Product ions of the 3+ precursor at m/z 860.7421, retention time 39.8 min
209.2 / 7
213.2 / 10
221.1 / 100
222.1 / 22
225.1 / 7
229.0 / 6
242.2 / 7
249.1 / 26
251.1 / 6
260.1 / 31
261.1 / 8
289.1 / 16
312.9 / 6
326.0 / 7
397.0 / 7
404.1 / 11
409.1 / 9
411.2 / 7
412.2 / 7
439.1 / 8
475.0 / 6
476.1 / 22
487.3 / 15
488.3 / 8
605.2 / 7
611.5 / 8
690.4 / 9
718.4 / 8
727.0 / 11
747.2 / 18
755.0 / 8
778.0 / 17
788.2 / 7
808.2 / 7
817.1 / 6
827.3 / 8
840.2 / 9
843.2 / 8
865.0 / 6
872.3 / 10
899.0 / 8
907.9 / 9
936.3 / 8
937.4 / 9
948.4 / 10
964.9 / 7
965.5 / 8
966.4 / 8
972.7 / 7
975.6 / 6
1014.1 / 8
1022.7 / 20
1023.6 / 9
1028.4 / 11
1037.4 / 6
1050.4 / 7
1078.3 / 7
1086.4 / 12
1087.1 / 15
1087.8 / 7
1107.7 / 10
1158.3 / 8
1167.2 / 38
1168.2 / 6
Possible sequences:
1. TFC[Carbamidomethyl]QDDAHIFVREDQIESEIK 99%
Molecular formula: C111H170N30O39S
Monoisotopic mass: 2579.1962 Da
Error: +3.2 ppm
Matched intensity: 41%
From protein: Threonine--tRNA ligase 2 (thrZ, P18256)
Residues: 380-400
Taxon: Bacillus subtilis
Order taken from the database: H8-I9, F10-Q15, S18-E19, I20-K21
Peaks accounted for: 260.1 y2, 476.1 y4, 605.2 y5, 718.4 y6, 747.2 y12(2+), 872.3 y14(2+), 907.9 y15(2+), 964.9 y16(2+), 1022.7 y17(2+), 1086.4 y18(2+), 778.0 y19(3+), 827.3 y20(3+), 249.1 b2, 409.1 b3, 242.2 y2-18, 221.1 a2

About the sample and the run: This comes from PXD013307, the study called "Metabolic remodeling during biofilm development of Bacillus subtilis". Sample source (organism): Bacillus subtilis subsp. subtilis NCIB 3610 = ATCC 6051 = DSM 10. Sample details: strain: NCIB 3610; material: pellicle biofilm cells; time: 28 h. Cleavage enzyme: trypsin. Fragmentation by HCD. Fragment m/z values are accurate only to about 0.5.